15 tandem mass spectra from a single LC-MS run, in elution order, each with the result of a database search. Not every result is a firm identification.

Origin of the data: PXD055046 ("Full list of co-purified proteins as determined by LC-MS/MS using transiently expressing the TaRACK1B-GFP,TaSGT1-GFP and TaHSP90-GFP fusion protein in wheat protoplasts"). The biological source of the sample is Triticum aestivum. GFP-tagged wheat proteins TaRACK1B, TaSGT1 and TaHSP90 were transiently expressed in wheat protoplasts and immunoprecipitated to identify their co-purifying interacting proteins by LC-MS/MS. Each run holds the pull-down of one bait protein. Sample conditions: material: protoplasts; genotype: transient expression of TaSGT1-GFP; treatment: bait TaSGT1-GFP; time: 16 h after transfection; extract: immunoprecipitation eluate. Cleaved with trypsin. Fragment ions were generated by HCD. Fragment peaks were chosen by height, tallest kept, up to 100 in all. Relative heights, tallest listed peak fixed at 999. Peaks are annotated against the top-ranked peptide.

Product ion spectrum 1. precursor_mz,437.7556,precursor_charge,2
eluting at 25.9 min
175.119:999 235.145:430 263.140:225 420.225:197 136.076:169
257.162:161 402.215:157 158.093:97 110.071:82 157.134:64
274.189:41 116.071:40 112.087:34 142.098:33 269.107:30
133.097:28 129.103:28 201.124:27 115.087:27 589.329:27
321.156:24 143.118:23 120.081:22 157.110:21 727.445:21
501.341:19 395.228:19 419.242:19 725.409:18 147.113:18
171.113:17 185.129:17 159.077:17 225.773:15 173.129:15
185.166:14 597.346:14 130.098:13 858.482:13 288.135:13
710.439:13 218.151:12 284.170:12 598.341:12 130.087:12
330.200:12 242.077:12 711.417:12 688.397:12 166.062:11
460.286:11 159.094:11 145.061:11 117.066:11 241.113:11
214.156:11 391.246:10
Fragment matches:
147.113 y(1)
218.151 y(2)
501.341 y(5)
145.061 b(2)
129.103 y(1)-H2O
130.087 y(1)-NH3
201.124 y(2)-NH3
242.077 b(3)-H2O
117.066 a(2)
Sequence: GSDIAVIAK isolated at M+1 (confidence 70%)

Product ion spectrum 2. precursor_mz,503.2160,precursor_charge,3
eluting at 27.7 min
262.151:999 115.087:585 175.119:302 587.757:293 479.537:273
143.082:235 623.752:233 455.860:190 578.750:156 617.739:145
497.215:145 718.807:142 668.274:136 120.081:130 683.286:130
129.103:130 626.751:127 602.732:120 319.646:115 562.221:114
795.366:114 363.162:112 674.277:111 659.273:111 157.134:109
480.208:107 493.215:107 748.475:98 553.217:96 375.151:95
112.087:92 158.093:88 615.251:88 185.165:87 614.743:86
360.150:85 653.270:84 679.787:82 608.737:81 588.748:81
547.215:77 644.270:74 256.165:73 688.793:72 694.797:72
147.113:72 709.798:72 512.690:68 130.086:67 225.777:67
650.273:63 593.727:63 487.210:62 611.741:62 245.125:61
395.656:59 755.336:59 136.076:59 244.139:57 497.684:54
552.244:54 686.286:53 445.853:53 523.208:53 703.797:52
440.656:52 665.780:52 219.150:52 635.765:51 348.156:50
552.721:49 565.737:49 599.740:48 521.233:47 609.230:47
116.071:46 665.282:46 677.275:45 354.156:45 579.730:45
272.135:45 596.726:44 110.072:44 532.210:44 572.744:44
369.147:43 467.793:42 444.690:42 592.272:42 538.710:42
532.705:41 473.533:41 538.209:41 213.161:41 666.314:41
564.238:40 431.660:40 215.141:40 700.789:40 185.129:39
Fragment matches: none
Sequence: unknown

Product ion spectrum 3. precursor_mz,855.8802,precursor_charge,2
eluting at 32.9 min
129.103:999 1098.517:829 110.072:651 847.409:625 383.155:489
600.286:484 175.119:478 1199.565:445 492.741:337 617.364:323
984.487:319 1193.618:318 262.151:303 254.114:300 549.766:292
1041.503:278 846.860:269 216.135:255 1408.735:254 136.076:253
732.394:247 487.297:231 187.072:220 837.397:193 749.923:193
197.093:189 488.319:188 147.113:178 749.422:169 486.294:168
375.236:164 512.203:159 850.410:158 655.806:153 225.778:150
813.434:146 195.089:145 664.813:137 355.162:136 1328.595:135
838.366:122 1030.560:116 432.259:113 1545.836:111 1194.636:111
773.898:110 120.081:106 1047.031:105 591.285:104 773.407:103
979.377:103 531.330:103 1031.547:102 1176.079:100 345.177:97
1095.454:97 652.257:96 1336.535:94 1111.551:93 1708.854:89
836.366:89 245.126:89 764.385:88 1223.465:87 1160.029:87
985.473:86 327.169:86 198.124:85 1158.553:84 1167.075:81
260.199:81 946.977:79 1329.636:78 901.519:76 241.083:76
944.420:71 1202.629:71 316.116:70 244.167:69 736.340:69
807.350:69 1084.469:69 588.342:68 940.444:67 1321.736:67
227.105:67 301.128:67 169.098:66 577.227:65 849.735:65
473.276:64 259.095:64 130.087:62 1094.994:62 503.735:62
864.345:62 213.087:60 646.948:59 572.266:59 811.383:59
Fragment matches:
175.119 y(1)
262.151 y(2)
375.236 y(3)
488.319 y(4)
617.364 y(5)
732.394 y(6)
847.409 y(7)
984.487 y(8)
492.741 y(8)++
1041.503 y(9)
1098.517 y(10)
549.766 y(10)++
1199.565 y(11)
600.286 y(11)++
1328.595 y(12)
664.813 y(12)++
197.093 b(2)
254.114 b(3)
383.155 b(4)
512.203 b(5)
864.345 b(9)
979.377 b(10)
1223.465 b(12)
1336.535 b(13)
245.126 y(2)-NH3
591.285 y(11)-H2O++
655.806 y(12)-H2O++
652.257 b(7)-H2O
169.098 a(2)
355.162 a(4)
187.072 internal GE
195.089 internal GH
241.083 internal EE-H2O
259.095 internal EE
316.116 internal GEE
110.072 imm(H)
Sequence: VN(-nh3)GEETGGHDDELISR (confidence 75%)

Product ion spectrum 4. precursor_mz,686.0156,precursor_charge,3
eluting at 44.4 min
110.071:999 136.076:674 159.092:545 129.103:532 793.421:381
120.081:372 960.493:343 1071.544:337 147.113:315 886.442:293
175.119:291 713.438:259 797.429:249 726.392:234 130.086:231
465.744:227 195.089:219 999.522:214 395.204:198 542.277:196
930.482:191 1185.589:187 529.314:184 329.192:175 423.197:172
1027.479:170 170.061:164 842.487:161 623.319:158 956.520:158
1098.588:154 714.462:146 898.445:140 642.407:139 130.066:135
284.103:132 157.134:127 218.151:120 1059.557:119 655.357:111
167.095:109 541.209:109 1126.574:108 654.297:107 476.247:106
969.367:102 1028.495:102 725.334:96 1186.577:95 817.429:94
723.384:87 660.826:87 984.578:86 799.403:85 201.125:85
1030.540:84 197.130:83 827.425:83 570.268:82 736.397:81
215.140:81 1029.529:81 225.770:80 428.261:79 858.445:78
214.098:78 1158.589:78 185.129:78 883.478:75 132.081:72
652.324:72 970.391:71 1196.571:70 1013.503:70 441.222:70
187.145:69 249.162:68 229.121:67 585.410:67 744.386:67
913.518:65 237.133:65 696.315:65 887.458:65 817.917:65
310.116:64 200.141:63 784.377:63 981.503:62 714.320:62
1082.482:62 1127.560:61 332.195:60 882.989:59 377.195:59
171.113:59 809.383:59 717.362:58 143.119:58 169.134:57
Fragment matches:
147.113 y(1)
218.151 y(2)
332.195 y(3)
476.247 y(5)
623.319 y(6)
736.397 y(7)
793.421 y(8)
930.482 y(9)
465.744 y(9)++
1029.529 y(10)
1158.589 y(11)
817.429 y(16)++
229.121 b(2)
423.197 b(4)
570.268 b(5)
714.320 b(7)
898.445 b(9)
1027.479 b(10)
1126.574 b(11)
660.826 b(13)++
717.362 b(14)++
129.103 y(1)-H2O
130.086 y(1)-NH3
200.141 y(2)-H2O
696.315 b(7)-H2O
809.383 b(8)-H2O
201.125 a(2)
395.204 a(4)
542.277 a(5)
310.116 internal DGH
110.071 imm(H)
120.081 imm(F)
1030.540 y(10) isotope
Sequence: LDGHFGSLAEVHGLFGSNAK (confidence 99%)
Precursor mass error: +3.7 ppm
Explained intensity: 39%
Taxon: Triticum aestivum
Order not fixed by the main ion series: L1-D2, G3-H4, G6-S7, L8-A9, G16-S17

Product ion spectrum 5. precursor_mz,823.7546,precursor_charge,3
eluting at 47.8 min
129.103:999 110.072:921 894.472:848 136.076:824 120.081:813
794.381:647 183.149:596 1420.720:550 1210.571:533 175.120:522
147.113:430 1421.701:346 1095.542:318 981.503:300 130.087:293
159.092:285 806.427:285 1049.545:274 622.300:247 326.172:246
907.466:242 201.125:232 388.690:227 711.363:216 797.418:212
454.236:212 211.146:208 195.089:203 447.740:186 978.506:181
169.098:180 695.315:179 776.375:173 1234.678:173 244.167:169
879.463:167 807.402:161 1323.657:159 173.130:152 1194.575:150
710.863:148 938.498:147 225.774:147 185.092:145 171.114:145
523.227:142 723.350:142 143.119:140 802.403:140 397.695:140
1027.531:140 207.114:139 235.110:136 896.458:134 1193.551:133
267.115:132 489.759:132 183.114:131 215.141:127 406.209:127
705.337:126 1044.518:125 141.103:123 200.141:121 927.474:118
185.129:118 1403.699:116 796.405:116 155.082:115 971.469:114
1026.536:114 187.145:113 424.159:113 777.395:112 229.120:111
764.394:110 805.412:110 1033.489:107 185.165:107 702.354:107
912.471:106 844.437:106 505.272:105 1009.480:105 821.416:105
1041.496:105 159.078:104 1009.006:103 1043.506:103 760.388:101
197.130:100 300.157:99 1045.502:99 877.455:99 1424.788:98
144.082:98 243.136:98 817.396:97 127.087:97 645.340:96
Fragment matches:
175.120 y(1)
406.209 y(4)
505.272 y(5)
894.472 y(8)
447.740 y(8)++
981.503 y(9)
1095.542 y(10)
1210.571 y(11)
1323.657 y(12)
1420.720 y(13)
710.863 y(13)++
195.089 b(2)
424.159 b(4)
523.227 b(5)
622.300 b(6)
723.350 b(7)
794.381 b(8)
397.695 b(8)++
907.466 b(9)
454.236 b(9)++
978.506 b(10)
489.759 b(10)++
1049.545 b(11)
764.394 y(7)-NH3
877.455 y(8)-NH3
1193.551 y(11)-NH3
1403.699 y(13)-NH3
702.354 y(13)-NH3++
705.337 b(7)-H2O
776.375 b(8)-H2O
388.690 b(8)-H2O++
141.103 internal AP-CO
169.098 internal AP
173.130 internal VT-CO
183.114 internal VT-H2O
183.149 internal PI-CO
185.129 internal AI
201.125 internal VT
211.146 internal PI
229.120 internal ID
326.172 internal PID
110.072 imm(H)
136.076 imm(Y)
711.363 y(13)++ isotope
Sequence: GHNDVVTAIAAPIDNSP(ox)YIVSGSR (confidence 55%)

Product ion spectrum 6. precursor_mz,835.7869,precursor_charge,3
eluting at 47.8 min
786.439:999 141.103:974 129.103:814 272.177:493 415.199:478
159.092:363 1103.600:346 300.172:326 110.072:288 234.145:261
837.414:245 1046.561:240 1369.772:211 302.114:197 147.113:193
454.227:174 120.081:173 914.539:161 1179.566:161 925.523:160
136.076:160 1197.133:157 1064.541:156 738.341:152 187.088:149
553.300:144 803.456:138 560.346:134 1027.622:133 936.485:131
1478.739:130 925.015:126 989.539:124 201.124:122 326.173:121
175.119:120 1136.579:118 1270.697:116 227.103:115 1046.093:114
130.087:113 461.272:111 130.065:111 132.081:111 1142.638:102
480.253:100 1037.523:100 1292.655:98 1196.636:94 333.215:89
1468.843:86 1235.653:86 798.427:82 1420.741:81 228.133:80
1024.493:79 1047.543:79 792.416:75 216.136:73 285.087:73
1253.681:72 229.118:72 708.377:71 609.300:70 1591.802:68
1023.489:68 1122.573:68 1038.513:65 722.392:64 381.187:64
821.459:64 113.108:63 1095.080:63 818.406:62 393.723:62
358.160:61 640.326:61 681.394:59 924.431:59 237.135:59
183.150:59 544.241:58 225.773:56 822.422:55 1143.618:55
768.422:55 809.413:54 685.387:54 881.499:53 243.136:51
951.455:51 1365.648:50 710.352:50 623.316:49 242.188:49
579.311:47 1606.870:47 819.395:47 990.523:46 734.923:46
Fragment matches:
147.113 y(1)
234.145 y(2)
333.215 y(3)
461.272 y(4)
560.346 y(5)
786.439 y(7)
393.723 y(7)++
914.539 y(8)
1027.622 y(9)
1142.638 y(10)
1270.697 y(11)
1369.772 y(12)
685.387 y(12)++
1468.843 y(13)
734.923 y(13)++
803.456 y(14)++
881.499 y(15)++
925.015 y(16)++
989.539 y(17)++
1103.600 y(19)++
1196.636 y(20)++
300.172 b(2)
415.199 b(3)
1136.579 b(9)
1235.653 b(10)
1478.739 b(12)
1591.802 b(13)
129.103 y(1)-H2O
130.087 y(1)-NH3
216.136 y(2)-H2O
768.422 y(7)-H2O
1253.681 y(11)-NH3
1095.080 y(19)-NH3++
272.177 a(2)
201.124 internal DL-CO
227.103 internal PE
228.133 internal VQ
229.118 internal DL
237.135 internal HV
242.188 internal LK
243.136 internal LE
302.114 internal WD
326.173 internal PEV
358.160 internal DLE
381.187 internal SK(fo)H
544.241 internal WDLE
553.300 internal PEVQV
110.072 imm(H)
159.092 imm(W)
925.523 y(16)++ isotope
1197.133 y(20)++ isotope
Sequence: IWDLESK(fo)HVVQDLKPEVQVSK (confidence 90%)
Precursor mass error: +4.5 ppm
Explained intensity: 62%
Order not fixed by the main ion series: P15-E16

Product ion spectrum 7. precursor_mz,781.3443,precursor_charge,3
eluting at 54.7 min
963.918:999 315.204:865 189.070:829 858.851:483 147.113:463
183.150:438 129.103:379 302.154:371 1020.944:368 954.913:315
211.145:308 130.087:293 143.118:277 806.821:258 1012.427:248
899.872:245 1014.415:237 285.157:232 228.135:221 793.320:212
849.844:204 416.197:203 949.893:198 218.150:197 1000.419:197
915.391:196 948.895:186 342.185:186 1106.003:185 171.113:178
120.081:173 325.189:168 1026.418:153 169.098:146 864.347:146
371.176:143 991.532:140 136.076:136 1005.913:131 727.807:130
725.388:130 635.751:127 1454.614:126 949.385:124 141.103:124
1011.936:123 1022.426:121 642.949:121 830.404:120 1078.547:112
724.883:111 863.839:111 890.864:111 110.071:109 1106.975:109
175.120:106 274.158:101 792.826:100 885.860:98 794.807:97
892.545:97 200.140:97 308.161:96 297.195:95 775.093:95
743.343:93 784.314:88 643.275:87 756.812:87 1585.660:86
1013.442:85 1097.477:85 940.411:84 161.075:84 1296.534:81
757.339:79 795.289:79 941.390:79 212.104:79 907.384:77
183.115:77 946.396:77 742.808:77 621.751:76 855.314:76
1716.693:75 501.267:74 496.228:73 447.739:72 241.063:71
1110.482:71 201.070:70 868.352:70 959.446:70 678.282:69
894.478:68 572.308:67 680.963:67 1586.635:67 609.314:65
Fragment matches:
147.113 y(1)
218.150 y(2)
315.204 y(3)
501.267 y(5)
572.308 y(6)
830.404 y(9)
1110.482 y(11)
1296.534 y(13)
1454.614 y(15)
727.807 y(15)++
1585.660 y(16)
793.320 y(16)++
1716.693 y(17)
858.851 y(17)++
915.391 y(18)++
963.918 y(19)++
1020.944 y(20)++
680.963 y(20)+++
1106.003 y(22)++
189.070 b(2)
302.154 b(3)
416.197 b(4)
129.103 y(1)-H2O
130.087 y(1)-NH3
200.140 y(2)-H2O
297.195 y(3)-H2O
849.844 y(17)-H2O++
954.913 y(19)-H2O++
1011.936 y(20)-H2O++
1012.427 y(20)-NH3++
1097.477 y(22)-NH3++
496.228 b(5)-NH3
609.314 b(6)-NH3
161.075 a(2)
274.158 a(3)
141.103 internal PA-CO
143.118 internal GI-CO
169.098 internal PA
171.113 internal GI
183.150 internal PI-CO
211.145 internal PI
212.104 internal NP
228.135 internal IN
285.157 internal GIN
325.189 internal INP
342.185 internal PIM
Sequence: MGINPIMMSAGELESGNAGEPAK + a potassium ion in place of a proton (+37.956 Da) (site open) (confidence 90%)

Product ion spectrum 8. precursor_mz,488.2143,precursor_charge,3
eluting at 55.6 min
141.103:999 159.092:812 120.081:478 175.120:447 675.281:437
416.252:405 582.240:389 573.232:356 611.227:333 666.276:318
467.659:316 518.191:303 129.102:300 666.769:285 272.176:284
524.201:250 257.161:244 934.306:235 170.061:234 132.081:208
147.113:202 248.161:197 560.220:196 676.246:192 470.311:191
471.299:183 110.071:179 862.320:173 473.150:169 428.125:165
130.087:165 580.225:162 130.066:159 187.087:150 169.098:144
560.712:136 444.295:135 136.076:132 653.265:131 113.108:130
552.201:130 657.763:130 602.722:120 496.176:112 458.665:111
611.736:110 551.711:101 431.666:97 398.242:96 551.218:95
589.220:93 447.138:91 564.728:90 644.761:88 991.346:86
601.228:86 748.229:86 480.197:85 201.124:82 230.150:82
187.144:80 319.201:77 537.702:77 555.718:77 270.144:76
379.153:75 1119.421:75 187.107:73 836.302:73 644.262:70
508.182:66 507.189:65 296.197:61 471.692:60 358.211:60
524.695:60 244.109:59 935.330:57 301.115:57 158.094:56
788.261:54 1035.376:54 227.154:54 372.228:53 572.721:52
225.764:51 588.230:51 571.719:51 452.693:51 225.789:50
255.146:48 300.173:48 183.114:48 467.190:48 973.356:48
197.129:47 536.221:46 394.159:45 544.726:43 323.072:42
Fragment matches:
147.113 y(1)
248.161 y(2)
319.201 y(3)
416.252 y(4)
582.240 y(10)++
675.281 y(11)++
300.173 b(2)
524.201 b(4)
129.102 y(1)-H2O
130.087 y(1)-NH3
230.150 y(2)-H2O
398.242 y(4)-H2O
544.726 y(9)-H2O++
573.232 y(10)-H2O++
666.276 y(11)-H2O++
666.769 y(11)-NH3++
272.176 a(2)
270.144 internal PAT
120.081 imm(F)
159.092 imm(W)
Sequence: LWGENFFDPATK plus a potassium ion in place of a proton (+37.956 Da), site not determined (confidence 90%)

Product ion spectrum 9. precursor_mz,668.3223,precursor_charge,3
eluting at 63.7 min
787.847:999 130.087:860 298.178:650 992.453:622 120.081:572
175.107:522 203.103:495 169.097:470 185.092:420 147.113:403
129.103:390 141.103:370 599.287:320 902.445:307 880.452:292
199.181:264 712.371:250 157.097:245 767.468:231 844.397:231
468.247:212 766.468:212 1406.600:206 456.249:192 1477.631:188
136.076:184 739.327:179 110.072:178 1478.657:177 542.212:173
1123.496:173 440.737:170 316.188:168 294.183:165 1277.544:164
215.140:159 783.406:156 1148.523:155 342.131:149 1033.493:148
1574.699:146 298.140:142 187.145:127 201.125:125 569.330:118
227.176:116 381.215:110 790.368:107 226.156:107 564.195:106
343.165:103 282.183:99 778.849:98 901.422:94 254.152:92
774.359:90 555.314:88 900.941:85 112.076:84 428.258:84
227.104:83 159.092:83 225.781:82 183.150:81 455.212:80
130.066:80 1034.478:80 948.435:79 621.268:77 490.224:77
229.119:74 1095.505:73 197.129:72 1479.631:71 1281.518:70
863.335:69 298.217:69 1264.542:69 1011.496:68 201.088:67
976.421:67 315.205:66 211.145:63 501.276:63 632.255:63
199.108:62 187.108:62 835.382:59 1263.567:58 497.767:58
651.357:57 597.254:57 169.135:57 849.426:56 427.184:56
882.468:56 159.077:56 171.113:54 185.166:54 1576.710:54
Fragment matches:
147.113 y(1)
294.183 y(2)
381.215 y(3)
468.247 y(4)
599.287 y(5)
712.371 y(6)
783.406 y(7)
880.452 y(8)
440.737 y(8)++
1011.496 y(9)
1148.523 y(10)
1277.544 y(11)
1406.600 y(12)
1477.631 y(13)
739.327 y(13)++
1574.699 y(14)
787.847 y(14)++
844.397 y(15)++
900.941 y(16)++
203.103 b(2)
316.188 b(3)
992.453 b(9)
1123.496 b(10)
129.103 y(1)-H2O
130.087 y(1)-NH3
778.849 y(14)-H2O++
835.382 y(15)-H2O++
185.092 b(2)-H2O
298.178 b(3)-H2O
175.107 a(2)
1095.505 a(10)
141.103 internal PA-CO
169.097 internal PA
183.150 internal LP-CO
187.145 internal TI-CO
197.129 internal TI-H2O
199.181 internal IL-CO
201.088 internal AE
211.145 internal LP
215.140 internal TI
227.176 internal IL
282.183 internal LPA
298.140 internal PAE
427.184 internal PAEE
564.195 internal PAEED(na)
120.081 imm(F)
Sequence: TTILPAEEDMPAIMSSFK plus a sodium ion in place of a proton (+21.982 Da), site not determined (confidence 90%)

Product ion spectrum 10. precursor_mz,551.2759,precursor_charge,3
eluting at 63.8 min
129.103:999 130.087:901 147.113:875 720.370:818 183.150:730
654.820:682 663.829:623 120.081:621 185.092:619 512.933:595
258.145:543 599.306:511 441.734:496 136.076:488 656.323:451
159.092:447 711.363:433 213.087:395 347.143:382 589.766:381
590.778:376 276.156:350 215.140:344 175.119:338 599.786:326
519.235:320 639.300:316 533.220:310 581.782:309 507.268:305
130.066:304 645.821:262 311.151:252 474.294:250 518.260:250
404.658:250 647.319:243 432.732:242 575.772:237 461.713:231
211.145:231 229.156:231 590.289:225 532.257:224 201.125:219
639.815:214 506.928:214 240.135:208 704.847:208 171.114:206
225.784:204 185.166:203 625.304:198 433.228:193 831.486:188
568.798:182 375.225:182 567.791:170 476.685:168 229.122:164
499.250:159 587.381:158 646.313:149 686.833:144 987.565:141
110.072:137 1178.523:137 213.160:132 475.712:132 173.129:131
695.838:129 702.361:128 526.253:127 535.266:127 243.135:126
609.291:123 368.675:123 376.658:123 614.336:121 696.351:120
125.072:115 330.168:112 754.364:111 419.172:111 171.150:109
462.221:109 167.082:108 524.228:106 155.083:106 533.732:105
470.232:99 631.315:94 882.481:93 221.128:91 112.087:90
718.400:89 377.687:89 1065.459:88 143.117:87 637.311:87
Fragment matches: none
Sequence: unknown

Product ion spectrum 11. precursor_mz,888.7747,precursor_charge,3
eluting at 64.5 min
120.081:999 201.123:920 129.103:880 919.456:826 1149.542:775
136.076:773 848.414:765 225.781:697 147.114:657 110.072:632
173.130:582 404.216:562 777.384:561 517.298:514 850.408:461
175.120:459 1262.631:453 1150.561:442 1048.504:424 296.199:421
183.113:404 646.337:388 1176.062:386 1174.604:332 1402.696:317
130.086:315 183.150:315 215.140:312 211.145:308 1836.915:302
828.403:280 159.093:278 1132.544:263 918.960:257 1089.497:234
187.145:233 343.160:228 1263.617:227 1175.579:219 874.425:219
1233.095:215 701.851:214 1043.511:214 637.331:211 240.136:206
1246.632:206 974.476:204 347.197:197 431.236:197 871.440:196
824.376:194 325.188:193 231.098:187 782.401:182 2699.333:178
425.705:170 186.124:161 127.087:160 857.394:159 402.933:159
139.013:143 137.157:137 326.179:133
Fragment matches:
147.114 y(1)
347.197 y(3)
404.216 y(4)
517.298 y(5)
646.337 y(6)
777.384 y(7)
848.414 y(8)
919.456 y(9)
1048.504 y(10)
1149.542 y(11)
1262.631 y(12)
1836.915 y(17)
918.960 y(17)++
1132.544 y(21)++
1176.062 y(22)++
201.123 b(2)
1402.696 b(13)
129.103 y(1)-H2O
130.086 y(1)-NH3
974.476 y(18)-NH3++
183.113 b(2)-H2O
296.199 b(3)-H2O
173.130 a(2)
183.150 internal PI-CO
187.145 internal TL-CO
211.145 internal PI
215.140 internal TL
231.098 internal TE
325.188 internal PIN
Sequence: VTLSGNQQPINVEITEAAMELGAEK with a sodium ion in place of a proton (+21.982 Da); the site is not settled (confidence 90%)

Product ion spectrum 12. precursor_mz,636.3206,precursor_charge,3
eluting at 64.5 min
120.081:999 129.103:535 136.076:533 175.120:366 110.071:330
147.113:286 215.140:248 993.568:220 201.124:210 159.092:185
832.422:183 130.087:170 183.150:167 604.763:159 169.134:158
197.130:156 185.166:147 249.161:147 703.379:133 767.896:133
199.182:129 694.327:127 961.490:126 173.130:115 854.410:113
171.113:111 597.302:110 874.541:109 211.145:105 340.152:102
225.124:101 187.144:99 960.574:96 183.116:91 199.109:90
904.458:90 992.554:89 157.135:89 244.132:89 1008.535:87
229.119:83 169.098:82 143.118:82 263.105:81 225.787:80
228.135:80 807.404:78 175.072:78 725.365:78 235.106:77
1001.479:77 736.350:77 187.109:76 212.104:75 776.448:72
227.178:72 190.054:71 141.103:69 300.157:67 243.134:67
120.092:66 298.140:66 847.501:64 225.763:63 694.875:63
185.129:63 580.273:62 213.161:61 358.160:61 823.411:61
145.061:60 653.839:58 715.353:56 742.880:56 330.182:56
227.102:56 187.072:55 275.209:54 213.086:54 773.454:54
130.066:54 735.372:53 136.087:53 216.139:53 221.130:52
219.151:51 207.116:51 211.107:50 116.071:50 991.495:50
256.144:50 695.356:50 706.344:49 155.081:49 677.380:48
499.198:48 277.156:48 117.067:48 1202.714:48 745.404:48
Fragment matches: none
Sequence: not identified

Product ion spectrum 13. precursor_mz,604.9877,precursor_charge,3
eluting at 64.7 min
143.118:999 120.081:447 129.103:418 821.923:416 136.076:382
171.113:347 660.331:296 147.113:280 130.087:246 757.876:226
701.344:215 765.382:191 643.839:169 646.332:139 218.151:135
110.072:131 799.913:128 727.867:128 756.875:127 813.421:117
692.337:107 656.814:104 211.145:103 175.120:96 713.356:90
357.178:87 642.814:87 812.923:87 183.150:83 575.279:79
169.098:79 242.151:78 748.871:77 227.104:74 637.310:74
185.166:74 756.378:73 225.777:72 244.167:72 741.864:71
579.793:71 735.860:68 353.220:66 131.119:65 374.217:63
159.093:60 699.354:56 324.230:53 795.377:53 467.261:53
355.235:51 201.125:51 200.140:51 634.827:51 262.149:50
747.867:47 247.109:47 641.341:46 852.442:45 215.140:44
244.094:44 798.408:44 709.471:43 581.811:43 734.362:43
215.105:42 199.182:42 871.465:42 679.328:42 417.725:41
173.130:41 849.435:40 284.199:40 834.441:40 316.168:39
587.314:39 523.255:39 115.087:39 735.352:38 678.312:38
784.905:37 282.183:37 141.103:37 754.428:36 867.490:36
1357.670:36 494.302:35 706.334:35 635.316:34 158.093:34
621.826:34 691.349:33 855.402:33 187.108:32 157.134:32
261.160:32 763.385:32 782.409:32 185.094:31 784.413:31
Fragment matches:
147.113 y(1)
218.151 y(2)
494.302 y(4)
852.442 y(8)
701.344 y(13)++
765.382 y(14)++
821.923 y(15)++
871.465 y(16)++
171.113 b(2)
284.199 b(3)
678.312 b(6)
129.103 y(1)-H2O
130.087 y(1)-NH3
200.140 y(2)-H2O
201.125 y(2)-NH3
734.362 y(7)-NH3
834.441 y(8)-H2O
417.725 y(8)-H2O++
467.261 y(9)-H2O++
692.337 y(13)-H2O++
756.378 y(14)-H2O++
756.875 y(14)-NH3++
812.923 y(15)-H2O++
813.421 y(15)-NH3++
143.118 a(2)
242.151 internal LQ
136.076 imm(Y)
Sequence: AVLQDIAIVTGAEYLAK and a potassium ion in place of a proton (+37.956 Da), position not fixed by the fragments (confidence 90%)

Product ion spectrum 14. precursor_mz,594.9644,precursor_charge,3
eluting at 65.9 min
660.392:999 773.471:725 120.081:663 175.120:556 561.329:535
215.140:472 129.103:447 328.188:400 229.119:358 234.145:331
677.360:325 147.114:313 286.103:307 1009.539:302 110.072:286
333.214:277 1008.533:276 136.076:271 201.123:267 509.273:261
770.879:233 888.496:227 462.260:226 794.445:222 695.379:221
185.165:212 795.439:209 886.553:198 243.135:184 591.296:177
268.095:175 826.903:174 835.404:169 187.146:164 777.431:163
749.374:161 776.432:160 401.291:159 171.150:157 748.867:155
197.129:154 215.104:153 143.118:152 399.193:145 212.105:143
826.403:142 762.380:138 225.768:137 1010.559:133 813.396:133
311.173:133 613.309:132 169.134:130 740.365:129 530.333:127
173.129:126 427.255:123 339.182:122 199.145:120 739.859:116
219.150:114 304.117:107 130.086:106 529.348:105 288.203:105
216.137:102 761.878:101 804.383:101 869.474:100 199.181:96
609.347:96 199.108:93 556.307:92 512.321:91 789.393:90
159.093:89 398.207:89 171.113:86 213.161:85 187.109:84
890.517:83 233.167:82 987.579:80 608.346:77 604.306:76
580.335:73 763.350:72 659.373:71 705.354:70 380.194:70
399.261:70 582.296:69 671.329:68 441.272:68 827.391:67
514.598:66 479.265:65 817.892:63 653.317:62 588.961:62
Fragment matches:
175.120 y(1)
288.203 y(2)
401.291 y(3)
530.333 y(4)
659.373 y(5)
770.879 y(13)++
835.404 y(14)++
243.135 b(2)
512.321 y(4)-H2O
869.474 y(7)-NH3
761.878 y(13)-H2O++
762.380 y(13)-NH3++
826.403 y(14)-H2O++
826.903 y(14)-NH3++
215.140 a(2)
588.961 parent-H2O+++
Sequence: IESIDSLTNLEEIIR plus a calcium ion in place of two protons (+37.947 Da), site not determined (confidence 90%)

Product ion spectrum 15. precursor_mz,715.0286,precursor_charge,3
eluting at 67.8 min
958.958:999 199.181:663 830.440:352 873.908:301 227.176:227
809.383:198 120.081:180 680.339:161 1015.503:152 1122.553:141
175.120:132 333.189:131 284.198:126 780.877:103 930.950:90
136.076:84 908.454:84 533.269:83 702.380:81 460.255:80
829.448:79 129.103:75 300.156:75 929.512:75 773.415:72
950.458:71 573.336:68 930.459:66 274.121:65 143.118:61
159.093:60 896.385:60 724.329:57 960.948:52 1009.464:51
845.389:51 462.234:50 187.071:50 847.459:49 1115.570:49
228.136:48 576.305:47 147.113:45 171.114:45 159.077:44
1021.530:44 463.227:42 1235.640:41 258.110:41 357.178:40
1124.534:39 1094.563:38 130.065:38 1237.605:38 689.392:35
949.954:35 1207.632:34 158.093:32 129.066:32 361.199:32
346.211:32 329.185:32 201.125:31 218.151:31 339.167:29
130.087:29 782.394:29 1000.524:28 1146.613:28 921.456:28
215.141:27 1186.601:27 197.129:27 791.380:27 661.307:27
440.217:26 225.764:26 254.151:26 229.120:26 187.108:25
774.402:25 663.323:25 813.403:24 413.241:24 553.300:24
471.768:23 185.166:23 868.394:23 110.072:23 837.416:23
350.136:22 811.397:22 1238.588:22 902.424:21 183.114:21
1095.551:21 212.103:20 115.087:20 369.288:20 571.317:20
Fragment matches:
175.120 y(1)
333.189 y(3)
462.234 y(4)
533.269 y(5)
680.339 y(6)
809.383 y(7)
908.454 y(8)
1021.530 y(9)
724.329 y(13)++
780.877 y(14)++
845.389 y(15)++
873.908 y(16)++
930.459 y(17)++
958.958 y(18)++
1015.503 y(19)++
227.176 b(2)
284.198 b(3)
1122.553 b(11)
1235.640 b(12)
158.093 y(1)-NH3
791.380 y(7)-H2O
949.954 y(18)-H2O++
950.458 y(18)-NH3++
199.181 a(2)
1094.563 a(11)
143.118 internal IG-CO
159.077 internal GT
171.114 internal IG
187.071 internal GE
201.125 internal VE-CO
228.136 internal GLG
229.120 internal VE
258.110 internal AEG
300.156 internal LGE
357.178 internal GLGE
413.241 internal LGEI
120.081 imm(F)
Sequence: IIGLGEIMSGELVEFAEGTR + a sodium ion in place of a proton (+21.982 Da) (site open) (confidence 90%)